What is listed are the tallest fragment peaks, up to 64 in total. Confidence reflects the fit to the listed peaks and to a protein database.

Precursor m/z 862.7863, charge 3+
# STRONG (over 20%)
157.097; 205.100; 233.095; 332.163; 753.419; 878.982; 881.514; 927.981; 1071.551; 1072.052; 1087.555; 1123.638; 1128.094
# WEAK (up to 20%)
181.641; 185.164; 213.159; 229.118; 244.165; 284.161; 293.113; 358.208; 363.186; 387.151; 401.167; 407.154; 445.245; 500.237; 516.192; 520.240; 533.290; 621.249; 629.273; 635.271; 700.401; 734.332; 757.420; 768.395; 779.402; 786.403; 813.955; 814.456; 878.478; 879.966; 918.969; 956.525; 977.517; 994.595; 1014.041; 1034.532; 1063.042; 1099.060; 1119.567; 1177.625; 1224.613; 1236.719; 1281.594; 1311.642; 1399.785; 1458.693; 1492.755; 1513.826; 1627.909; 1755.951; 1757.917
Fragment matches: {"244.165": "y2 +PK", "358.208": "y3 +N", "753.419": "y7", "881.514": "y8 +K", "994.595": "y9 +I", "1123.638": "y10 +E", "1236.719": "y11 +I", "1399.785": "y12 +Y", "700.401": "y12(2+)", "1513.826": "y13 +N", "757.420": "y13(2+)", "813.955": "y14(2+) +I", "1755.951": "y15 +E", "878.478": "y15(2+)", "956.525": "y17(2+) +GV", "1014.041": "y18(2+) +D", "1071.551": "y19(2+) +D", "1128.094": "y20(2+) +L", "1177.625": "y21(2+) +V", "233.095": "b2 +TM", "332.163": "b3 +V", "445.245": "b4 +L", "1063.042": "y19-NH3(2+)", "1119.567": "y20-NH3(2+)", "205.100": "a2", "157.097": "GV internal", "185.164": "VL-CO internal", "213.159": "VL internal", "387.151": "DDGV internal", "401.167": "LDDG internal", "520.240": "EINY internal", "814.456": "y14(2+) M+1", "878.982": "y15(2+) M+1", "1072.052": "y19(2+) M+1"}
Possible identities:
1. TMVLDDGVEINYIEIKPANLNPK | almost certain
Modifications: none; Calculated mass: 2585.3411 Da; Precursor mass error: -1.6 ppm; Bonds covered: 16 of 22; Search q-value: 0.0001; Taxon: Saccharomyces cerevisiae; Observed mass: 2585.337 Da
Probable co-eluting peptide: LDYENVPSVIFSHPEAGSIGISEK [z=3] - b2 229.118, y3 363.186, y5 533.290, b6 734.332, y11 1087.555, y12 1224.613, y13 1311.642

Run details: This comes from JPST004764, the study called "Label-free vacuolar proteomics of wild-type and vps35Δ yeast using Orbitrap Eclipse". Material from Saccharomyces cerevisiae was analysed. Sample conditions: strain: BY4741; material: isolated vacuoles; genotype: vps35 deletion; time: stationary phase. Digestion: trypsin. Acquisition: HCD on Orbitrap Eclipse.